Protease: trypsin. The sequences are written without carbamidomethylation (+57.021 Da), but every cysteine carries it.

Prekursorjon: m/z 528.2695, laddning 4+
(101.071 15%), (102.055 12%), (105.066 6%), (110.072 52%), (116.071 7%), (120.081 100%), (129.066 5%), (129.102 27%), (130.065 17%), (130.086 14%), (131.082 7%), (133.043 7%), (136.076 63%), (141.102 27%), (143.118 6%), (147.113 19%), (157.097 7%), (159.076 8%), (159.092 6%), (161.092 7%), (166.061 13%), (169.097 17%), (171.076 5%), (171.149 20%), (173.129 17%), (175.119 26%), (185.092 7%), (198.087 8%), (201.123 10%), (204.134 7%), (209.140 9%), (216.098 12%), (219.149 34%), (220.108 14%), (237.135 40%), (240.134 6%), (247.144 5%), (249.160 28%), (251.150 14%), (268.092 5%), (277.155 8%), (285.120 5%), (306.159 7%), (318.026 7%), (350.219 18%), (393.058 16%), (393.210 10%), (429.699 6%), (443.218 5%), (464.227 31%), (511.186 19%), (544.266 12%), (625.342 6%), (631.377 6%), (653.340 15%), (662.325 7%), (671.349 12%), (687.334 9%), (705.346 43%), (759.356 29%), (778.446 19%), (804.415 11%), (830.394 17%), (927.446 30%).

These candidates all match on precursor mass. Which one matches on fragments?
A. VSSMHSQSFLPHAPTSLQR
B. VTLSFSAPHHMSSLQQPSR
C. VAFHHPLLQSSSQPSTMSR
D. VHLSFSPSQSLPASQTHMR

D - VHLSFSPSQSLPASQTHMR. The b and y ion matches total 2 for A, 2 for B, 1 for C and 11 for D.

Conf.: very high
Peaks accounted for: 101.071 [immonium Q], 110.072 [immonium H], 120.081 [immonium F], 175.119 [y1], 209.140 [a2], 237.135 [b2], 306.159 [y2], 350.219 [b3], 443.218 [y3], 464.227 [y8^2], 544.266 [y4], 653.340 [b6-18], 671.349 [b6], 759.356 [y6], 830.394 [y7], 927.446 [y8]